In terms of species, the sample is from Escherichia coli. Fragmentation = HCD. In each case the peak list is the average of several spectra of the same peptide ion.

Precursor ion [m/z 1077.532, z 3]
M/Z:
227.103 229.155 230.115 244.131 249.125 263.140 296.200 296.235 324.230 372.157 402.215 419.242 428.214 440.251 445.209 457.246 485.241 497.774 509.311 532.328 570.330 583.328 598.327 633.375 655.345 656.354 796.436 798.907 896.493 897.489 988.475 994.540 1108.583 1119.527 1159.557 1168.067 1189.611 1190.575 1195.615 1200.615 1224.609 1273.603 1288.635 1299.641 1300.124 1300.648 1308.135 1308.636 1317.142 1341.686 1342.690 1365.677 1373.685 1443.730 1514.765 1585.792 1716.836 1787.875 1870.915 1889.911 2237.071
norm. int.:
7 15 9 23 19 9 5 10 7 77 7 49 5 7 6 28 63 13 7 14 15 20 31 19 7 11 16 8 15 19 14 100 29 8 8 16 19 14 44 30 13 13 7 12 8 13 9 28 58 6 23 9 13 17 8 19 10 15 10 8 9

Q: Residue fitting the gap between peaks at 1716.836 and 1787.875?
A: The step is 71.039; alanine (A) has residue mass 71.037 and matches it.

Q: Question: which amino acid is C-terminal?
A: Arginine, i.e. R.

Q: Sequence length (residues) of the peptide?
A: 28 residues long.

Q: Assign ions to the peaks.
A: [(419.242, "y(3)"), (532.328, "y(4)"), (633.375, "y(5)"), (796.436, "y(6)"), (897.489, "y(7)"), (994.540, "y(8)"), (497.774, "y(8) 2+"), (1108.583, "y(9)"), (1195.615, "y(10)"), (1342.690, "y(11)"), (1443.730, "y(12)"), (1514.765, "y(13)"), (1168.067, "y(20) 2+"), (1224.609, "y(21) 2+"), (1288.635, "y(22) 2+"), (1317.142, "y(23) 2+"), (1373.685, "y(24) 2+"), (372.157, "b(3)"), (485.241, "b(4)"), (598.327, "b(5)"), (655.345, "b(6)"), (896.493, "b(8)"), (1585.792, "b(14)"), (1716.836, "b(15)"), (1787.875, "b(16)"), (2237.071, "b(20)"), (402.215, "y(3)-NH3"), (1159.557, "y(20)-NH3 2+"), (1308.135, "y(23)-H2O 2+"), (1308.636, "y(23)-NH3 2+"), (1870.915, "b(17)-H2O"), (457.246, "a(4)"), (570.330, "a(5)"), (249.125, "int TF"), (324.230, "int PLI"), (509.311, "int PLIGQ")]

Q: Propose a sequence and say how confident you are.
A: Q(-17.03)YPLIGQLSTTREDMATFSNPTYTLPFR
Reliability: 0.99

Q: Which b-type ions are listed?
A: b3, b4, b5, b6, b8, b14, b15, b16 and b20.